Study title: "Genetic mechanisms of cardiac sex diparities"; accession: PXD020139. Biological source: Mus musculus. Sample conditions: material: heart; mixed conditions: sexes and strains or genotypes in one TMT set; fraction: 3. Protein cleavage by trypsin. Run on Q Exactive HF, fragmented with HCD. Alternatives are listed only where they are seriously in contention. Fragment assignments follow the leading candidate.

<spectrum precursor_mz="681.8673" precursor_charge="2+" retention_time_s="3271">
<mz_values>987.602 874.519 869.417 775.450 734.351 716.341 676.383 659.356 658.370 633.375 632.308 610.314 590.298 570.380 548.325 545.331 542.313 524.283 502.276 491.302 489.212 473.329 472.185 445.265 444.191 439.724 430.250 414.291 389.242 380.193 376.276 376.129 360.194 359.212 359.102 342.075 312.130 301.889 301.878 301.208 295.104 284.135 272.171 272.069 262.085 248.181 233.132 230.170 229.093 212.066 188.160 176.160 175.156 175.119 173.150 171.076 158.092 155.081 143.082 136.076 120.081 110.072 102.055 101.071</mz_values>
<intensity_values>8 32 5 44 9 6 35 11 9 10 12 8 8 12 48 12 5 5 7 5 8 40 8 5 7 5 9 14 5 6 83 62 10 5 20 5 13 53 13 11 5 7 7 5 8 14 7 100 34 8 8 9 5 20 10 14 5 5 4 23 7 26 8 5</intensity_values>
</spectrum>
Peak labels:
- 101.071: Imm-Q
- 212.066: b2-NH3
- 229.093: b2
- 230.170: cleaved tag
- 262.085: int. NM(ox)
- 312.130: b3-CH4SO
- 359.102: b3-NH3
- 360.194: int. M(ox)IV
- 376.129: b3
- 376.276: y1
- 472.185: b4-NH3
- 489.212: b4
- 491.302: y2
- 524.283: b5-CH4SO
- 548.325: y3
- 658.370: y4-H2O
- 659.356: y4-NH3
- 676.383: y4
- 775.450: y5
- 874.519: y6
- 987.602: y7
Ranked matches:
  NNM(ox)IVVQGDK(tmt) (confidence 99%)
Modifications: oxidation on M3 and a TMT 6/10/11-plex tag on K10
Calculated monoisotopic mass: 1361.7176 Da
Precursor mass error: +1.8 ppm
Explained intensity: 55%
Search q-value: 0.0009
Protein match: Titin (Ttn, A2ASS6)
Protein's organism: Mus musculus
Observed mass: 1361.720 Da
Residues whose order the peaks leave open: none